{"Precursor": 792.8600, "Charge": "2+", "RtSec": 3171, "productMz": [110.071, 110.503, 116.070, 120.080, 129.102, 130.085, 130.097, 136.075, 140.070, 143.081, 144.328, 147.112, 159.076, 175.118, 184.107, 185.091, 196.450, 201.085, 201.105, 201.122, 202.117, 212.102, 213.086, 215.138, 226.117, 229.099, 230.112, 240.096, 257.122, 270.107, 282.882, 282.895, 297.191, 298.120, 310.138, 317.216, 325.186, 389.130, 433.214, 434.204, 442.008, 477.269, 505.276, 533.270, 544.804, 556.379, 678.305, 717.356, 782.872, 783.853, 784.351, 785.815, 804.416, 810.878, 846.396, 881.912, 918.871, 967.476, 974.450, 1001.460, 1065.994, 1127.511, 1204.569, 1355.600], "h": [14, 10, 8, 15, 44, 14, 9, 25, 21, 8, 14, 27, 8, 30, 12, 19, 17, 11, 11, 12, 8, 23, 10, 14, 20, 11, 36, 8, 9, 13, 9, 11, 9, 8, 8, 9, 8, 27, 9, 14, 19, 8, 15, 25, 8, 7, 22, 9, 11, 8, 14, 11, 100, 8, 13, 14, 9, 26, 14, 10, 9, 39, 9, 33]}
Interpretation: QTPMC(cam)YPSSVTSAR 90%
Mods: carbamidomethylation on C5
Molecular formula: C65H105N19O23S2
Calculated mass: 1583.7072 Da
Cleavages seen: 5 of 13
From protein: CCR4-NOT transcription complex subunit 10 (CNOT10, A0A671U2J8)
Order taken from the database: Q1-T2, P3-M4, P7-A13
Peak annotations: y8 (804.416); y10 (1127.511); b2 (230.112); y12 (1355.600); y1 (175.118); internal PMC(cam) (389.130); y9 (967.476); imm Y (136.075); b2-H2O (212.102); y12^2 (678.305); parent-NH3^2 (784.351); b2-NH3 (213.086); b3-NH3 (310.138); a2 (202.117); parent-H2O^2 (783.853)

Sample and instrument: Taxonomy: Sparus aurata. The digesting enzyme was trypsin. The instrument used was Q Exactive.